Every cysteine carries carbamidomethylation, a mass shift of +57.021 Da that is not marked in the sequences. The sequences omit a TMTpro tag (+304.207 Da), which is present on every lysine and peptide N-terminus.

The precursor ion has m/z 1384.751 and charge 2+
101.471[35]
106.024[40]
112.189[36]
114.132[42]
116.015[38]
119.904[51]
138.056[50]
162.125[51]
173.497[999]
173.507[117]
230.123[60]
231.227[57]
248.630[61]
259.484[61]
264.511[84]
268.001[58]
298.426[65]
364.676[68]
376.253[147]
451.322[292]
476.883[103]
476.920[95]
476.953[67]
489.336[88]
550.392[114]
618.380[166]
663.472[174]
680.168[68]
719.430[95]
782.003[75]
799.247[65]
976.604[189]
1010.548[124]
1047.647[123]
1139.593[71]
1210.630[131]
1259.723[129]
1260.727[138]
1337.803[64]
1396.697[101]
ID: AIETYQEAADLPDAPTDLVK, 0.99
Modifications: only the fixed ones
Formula: C111[13C]14H200N24[15N]4O41
Matched intensity: 45%
Source protein: Aspartyl/asparaginyl beta-hydroxylase (Asph, Q8BSY0)
Location: 384-403
Observed mass: 2767.487 Da
Order taken from the database: Y5-Q6, A9-D10, P12-D13, P15-D17
Annotated peaks:
- y1, 451.32
- y2, 550.39
- y3, 663.47
- y6, 976.60
- y7, 1047.65
- y9, 1259.72
- b1, 376.25
- b2, 489.34
- b3, 618.38
- b4, 719.43
- b6, 1010.55
- b7, 1139.59
- b8, 1210.63
- b10, 1396.70
- y9 isotope, 1260.73

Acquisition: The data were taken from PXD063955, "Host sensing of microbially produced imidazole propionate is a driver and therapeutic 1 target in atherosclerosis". Biological source: Mus musculus. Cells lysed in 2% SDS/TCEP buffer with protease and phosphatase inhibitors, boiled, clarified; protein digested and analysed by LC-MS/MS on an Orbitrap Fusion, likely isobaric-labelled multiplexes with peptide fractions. The digestion used trypsin. Acquired on Orbitrap Fusion with HCD.